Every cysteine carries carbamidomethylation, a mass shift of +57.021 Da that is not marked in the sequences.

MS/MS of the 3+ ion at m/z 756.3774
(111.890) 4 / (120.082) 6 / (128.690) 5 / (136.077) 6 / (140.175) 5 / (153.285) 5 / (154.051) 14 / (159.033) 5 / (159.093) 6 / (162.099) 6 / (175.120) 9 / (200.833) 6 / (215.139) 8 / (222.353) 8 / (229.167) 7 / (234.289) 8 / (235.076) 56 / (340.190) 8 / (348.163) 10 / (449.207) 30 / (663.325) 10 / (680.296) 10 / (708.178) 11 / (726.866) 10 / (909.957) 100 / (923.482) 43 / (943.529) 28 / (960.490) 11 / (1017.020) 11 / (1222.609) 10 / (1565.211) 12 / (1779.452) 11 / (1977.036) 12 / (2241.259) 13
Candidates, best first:
1. SM(+15.99)LTPELQEAEVFIMDNKR, 0.90
Chemical formula: C97H159N25O33S2
Calculated monoisotopic mass: 2266.0974 Da
Intensity explained: 62%
Cleavages seen: 7 of 18
Source protein: Putative serine protease 45 (PRSS45P, Q7RTY3)
Position in protein: 132-150
Species: Homo sapiens
Observed mass: 2266.110 Da
Annotation: 175.12 (y1+), 663.33 (y5+), 923.48 (y7+), 1222.61 (y10+), 909.96 (y15++), 960.49 (y16++), 1017.02 (y17++), 235.08 (b2+), 348.16 (b3+), 449.21 (b4+), 215.14 (LT internal), 340.19 (PEL internal), 120.08 (immonium F)

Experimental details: Sample from Homo sapiens. Frag. method: HCD.